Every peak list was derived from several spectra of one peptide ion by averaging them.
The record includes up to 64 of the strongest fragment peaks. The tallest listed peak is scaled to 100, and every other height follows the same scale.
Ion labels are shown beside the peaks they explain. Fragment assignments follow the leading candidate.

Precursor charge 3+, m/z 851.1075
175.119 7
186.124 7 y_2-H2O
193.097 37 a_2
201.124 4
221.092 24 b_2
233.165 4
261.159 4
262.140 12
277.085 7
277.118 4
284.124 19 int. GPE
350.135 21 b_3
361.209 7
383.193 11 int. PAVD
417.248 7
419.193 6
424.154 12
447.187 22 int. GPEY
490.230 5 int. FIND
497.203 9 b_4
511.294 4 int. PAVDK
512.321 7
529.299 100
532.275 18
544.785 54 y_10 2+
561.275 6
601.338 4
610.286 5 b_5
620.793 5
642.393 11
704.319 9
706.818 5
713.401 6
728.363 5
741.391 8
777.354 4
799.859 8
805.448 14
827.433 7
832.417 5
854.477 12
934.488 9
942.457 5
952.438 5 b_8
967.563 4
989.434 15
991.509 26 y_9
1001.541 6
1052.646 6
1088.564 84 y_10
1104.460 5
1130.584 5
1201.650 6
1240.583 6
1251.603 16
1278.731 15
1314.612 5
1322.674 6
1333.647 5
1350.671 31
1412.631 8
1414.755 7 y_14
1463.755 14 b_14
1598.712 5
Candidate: GYEFINDIKGGVIGPEYIPAVDKG
Match confidence: about even, 60%
Other contenders: GYEFINDIKGGVIPGEYIPAVDKG (less likely, 15%); none of these (less likely, 25%)
The order of two neighbouring residues is in doubt.

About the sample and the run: The sample originates from Escherichia coli. Precursors were fragmented using HCD.